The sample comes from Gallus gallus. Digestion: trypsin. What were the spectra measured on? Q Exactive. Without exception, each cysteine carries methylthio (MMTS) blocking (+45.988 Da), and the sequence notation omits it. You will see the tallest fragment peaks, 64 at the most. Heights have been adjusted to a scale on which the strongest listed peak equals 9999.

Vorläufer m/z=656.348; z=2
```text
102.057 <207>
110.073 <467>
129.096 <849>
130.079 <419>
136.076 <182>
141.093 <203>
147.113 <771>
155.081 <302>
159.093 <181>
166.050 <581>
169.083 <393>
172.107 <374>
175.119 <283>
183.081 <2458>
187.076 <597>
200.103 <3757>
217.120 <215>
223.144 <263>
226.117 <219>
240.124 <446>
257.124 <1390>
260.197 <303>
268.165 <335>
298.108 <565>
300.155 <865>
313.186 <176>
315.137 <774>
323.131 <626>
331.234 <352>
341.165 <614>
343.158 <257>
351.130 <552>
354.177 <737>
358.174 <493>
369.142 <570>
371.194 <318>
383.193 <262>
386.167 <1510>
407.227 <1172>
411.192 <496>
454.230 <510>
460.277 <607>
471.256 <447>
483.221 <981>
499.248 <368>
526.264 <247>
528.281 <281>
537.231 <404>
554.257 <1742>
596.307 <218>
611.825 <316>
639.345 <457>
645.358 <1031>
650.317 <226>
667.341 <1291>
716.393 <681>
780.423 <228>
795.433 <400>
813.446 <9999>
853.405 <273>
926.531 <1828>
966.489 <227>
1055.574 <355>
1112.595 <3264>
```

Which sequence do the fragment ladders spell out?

The 2+ precursor ion, m/z 656.348, has neutral mass 1310.681 Da.

The y series goes from the C-terminus, and its starting value is water plus a proton (19.018):
y1 147.113: +128.095 = K
y2 260.197: +113.084 = L/I
y3 331.234: +71.037 = A
y4 460.277: +129.043 = E
y6 645.358: +185.081 = perhaps A + N, or G + Q (order unknown)
y7 716.393: +71.035 = A
y8 813.446: +97.053 = P
y9 926.531: +113.085 = L/I
y10 1055.574: +129.043 = E
y11 1112.595: +57.021 = G
Last y -> MH+ (whole peptide): 199.09 = perhaps A + Q (order unknown)

b ladder from the N-terminus, baseline proton = 1.007:
b2 200.103: +199.096 = perhaps A + Q (order unknown)
b3 257.124: +57.021 = G
b4 386.167: +129.043 = E
b5 499.248: +113.081 = L/I
b6 596.307: +97.059 = P
b7 667.341: +71.034 = A

That gives [199.096 Da]GELPA[185.081 Da]EALK; these steps do not settle the rest. Any L could be I.

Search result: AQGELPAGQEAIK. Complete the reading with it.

The gap of 199.096 is AQ, calculated 199.096.
The gap of 185.081 is GQ, calculated 185.080.
Total: 1310.683 Da calculated, 1310.681 Da from the precursor.

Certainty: 99%
Labelled peaks: 147.113 [y1 +K]; 260.197 [y2 +I]; 331.234 [y3 +A]; 460.277 [y4 +E]; 645.358 [y6 +GQ]; 716.393 [y7 +A]; 813.446 [y8 +P]; 407.227 [y8²⁺]; 926.531 [y9 +L]; 1055.574 [y10 +E]; 1112.595 [y11 +G]; 200.103 [b2 +AQ]; 257.124 [b3 +G]; 386.167 [b4 +E]; 499.248 [b5 +L]; 596.307 [b6 +P]; 667.341 [b7 +A]; 795.433 [y8-H2O]; 611.825 [y12-H2O²⁺]; 369.142 [b4-NH3]; 650.317 [b7-NH3]; 172.107 [a2]; 358.174 [a4]; 471.256 [a5]; 639.345 [a7]; 226.117 [int PAG]; 300.155 [int GEL]; 354.177 [int PAGQ]; 483.221 [int PAGQE]; 554.257 [int PAGQEA]